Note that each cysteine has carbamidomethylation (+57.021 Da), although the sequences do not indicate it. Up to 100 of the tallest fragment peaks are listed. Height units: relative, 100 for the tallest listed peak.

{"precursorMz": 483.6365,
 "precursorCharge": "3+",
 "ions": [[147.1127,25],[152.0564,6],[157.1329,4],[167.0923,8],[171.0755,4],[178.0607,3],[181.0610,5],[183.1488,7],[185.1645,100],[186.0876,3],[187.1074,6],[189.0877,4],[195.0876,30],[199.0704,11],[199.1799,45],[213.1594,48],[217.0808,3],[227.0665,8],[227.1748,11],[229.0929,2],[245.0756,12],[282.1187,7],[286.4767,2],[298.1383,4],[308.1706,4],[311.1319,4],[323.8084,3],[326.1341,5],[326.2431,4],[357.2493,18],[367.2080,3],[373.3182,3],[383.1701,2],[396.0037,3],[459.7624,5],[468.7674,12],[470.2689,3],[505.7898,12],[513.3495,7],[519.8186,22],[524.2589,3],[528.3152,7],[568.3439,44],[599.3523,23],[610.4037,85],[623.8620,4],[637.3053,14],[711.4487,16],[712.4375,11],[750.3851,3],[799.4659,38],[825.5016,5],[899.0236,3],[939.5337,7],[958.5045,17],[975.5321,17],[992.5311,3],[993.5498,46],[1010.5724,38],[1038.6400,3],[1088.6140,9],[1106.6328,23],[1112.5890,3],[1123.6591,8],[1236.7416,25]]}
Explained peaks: 147.1127 = y1 +K | 513.3495 = y4 +PLR | 610.4037 = y5 +P | 711.4487 = y6 +T | 939.5337 = y8 +NN | 470.2689 = y8(2+) | 1010.5724 = y9 +A | 505.7898 = y9(2+) | 1123.6591 = y10 +I | 1236.7416 = y11 +I | 213.1594 = b2 +LV | 326.2431 = b3 +I | 993.5498 = y9-17 | 1106.6328 = y10-17 | 185.1645 = a2 | 186.0876 = int(AN) | 199.1799 = int(II-28) | 227.1748 = int(II) | 229.0929 = int(NN)
Candidate sequences:
#1 LVIIANNTPPLRK, 0.99
PTMs: none; Elemental formula: C66H117N19O17; Monoisotopic mass: 1447.8875 Da; Error: +0.1 ppm; Explained intensity: 55%; Measured neutral mass: 1447.888 Da

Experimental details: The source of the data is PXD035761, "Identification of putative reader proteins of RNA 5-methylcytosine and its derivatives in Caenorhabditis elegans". Sample species: Caenorhabditis elegans. Whole-worm lysate pulldown with biotinylated modified RNA baits; TCEP reduction, iodoacetamide alkylation, Lys-C/trypsin digestion, C18 desalting; nano RP-LC (50 cm EASY-Spray C18, 4 h gradient) on Q Exactive, DDA top-15 HCD; MaxQuant, iBAQ. Recorded for this sample: material: whole worm lysate, RNA bait pulldown; time: gravid adult; medium: NGM plates with E. coli HB101. Proteolytic enzyme: trypsin. Data were collected on Q Exactive. The peak lists were processed by MaxQuant, which moves fragments of known charge to their 1+ m/z.